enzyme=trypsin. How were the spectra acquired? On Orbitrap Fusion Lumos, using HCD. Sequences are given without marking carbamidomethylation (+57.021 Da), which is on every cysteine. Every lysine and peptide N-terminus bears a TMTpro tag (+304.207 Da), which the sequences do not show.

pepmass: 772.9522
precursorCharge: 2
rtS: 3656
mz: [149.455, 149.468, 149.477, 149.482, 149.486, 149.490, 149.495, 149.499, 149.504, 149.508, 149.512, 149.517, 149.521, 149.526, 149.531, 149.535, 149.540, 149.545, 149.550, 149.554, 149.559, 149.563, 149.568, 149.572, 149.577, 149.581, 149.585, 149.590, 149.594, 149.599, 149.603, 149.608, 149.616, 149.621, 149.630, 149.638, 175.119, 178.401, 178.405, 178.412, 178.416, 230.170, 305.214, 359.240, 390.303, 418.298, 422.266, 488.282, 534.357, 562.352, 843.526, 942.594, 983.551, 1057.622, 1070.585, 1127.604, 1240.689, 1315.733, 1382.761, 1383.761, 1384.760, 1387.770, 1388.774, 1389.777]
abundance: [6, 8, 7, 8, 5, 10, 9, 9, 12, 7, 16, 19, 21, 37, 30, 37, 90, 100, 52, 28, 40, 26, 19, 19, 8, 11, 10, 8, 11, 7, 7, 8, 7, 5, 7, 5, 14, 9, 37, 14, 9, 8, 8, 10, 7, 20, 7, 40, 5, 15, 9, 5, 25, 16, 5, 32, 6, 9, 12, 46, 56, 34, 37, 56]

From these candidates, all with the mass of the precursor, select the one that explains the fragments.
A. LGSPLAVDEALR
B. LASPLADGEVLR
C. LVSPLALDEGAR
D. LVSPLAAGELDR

Answer: A (LGSPLAVDEALR). Matches among the b and y ions: 11 for A, 3 for B, 3 for C and 3 for D.

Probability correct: 0.99
What each peak is: y1 = 175.119 | intact tag = 305.214 | y3 = 359.240 | a1 = 390.303 | b1 = 418.298 | y4 = 488.282 | a3 = 534.357 | b3 = 562.352 | b6 = 843.526 | b7 = 942.594 | y9 = 983.551 | b8 = 1057.622 | y10 = 1070.585 | y11 = 1127.604